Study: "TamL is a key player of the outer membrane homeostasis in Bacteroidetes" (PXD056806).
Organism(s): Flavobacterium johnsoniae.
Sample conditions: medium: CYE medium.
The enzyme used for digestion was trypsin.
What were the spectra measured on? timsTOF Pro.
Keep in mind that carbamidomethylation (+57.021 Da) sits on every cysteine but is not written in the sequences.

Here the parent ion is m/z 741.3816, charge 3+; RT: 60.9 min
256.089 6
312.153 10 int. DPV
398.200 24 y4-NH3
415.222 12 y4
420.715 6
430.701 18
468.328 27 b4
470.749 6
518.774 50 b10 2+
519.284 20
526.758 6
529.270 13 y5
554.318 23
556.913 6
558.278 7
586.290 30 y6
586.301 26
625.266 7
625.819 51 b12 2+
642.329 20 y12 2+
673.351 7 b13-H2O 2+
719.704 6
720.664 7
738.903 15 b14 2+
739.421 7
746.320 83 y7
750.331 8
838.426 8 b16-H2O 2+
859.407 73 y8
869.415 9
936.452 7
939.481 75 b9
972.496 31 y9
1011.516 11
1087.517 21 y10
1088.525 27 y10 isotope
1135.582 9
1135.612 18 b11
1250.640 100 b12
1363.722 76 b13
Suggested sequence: VVIRPDSGDPVDIICGNPNGK (confidence 0.99)
Molecular formula: C94H156N28O32S | Precursor mass error: +3.1 ppm | Observed mass: 2221.123 Da